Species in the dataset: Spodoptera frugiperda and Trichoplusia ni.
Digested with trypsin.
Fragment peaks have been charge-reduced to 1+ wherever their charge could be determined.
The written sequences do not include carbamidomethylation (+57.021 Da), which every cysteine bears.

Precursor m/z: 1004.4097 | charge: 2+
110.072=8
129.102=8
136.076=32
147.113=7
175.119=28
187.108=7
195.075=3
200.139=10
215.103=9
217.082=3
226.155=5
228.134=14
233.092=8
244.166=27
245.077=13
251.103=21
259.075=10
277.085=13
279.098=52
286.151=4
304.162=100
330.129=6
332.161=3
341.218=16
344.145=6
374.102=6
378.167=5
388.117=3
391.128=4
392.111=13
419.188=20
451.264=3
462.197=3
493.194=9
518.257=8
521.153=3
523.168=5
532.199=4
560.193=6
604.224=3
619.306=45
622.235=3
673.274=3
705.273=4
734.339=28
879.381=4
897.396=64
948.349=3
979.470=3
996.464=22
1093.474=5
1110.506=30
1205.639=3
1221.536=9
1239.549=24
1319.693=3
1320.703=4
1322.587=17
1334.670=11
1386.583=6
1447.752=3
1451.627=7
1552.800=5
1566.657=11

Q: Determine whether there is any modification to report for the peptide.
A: Yes, it bears oxidation on M6.

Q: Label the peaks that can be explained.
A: 175.119 = y1 +R, 304.162 = y2 +E, 419.188 = y3 +D, 518.257 = y4 +V, 619.306 = y5 +T, 734.339 = y6 +D, 897.396 = y7 +Y, 996.464 = y8 +V, 1110.506 = y9 +N, 1239.549 = y10 +E, 1386.583 = y11 +M[Oxidation], 279.098 = b2 +YD, 378.167 = b3 +V, 493.194 = b4 +D, 622.235 = b5 +E, 286.151 = y2-H2O, 879.381 = y7-H2O, 1093.474 = y9-NH3, 1221.536 = y10-H2O, 1322.587 = y11-CH4SO, 1451.627 = y12-CH4SO, 1566.657 = y13-CH4SO, 604.224 = b5-H2O, 705.273 = b6-CH4SO, 251.103 = a2, 187.108 = int. DV-CO, 215.103 = int. DV, 217.082 = int. DT, 245.077 = int. DE, 259.075 = int. EM[Oxidation]-H2O, 277.085 = int. EM[Oxidation], 330.129 = int. DVD, 344.145 = int. VDE, 374.102 = int. DEM[Oxidation]-H2O, 391.128 = int. M[Oxidation]EN, 392.111 = int. DEM[Oxidation], 521.153 = int. DEM[Oxidation]E, 136.076 = immonium Y

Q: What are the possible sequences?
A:
1. YDVDEM[Oxidation]ENVYDTVDER | 99%

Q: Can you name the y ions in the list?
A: y1, y2, y3, y4, y5, y6, y7, y8, y9, y10 and y11.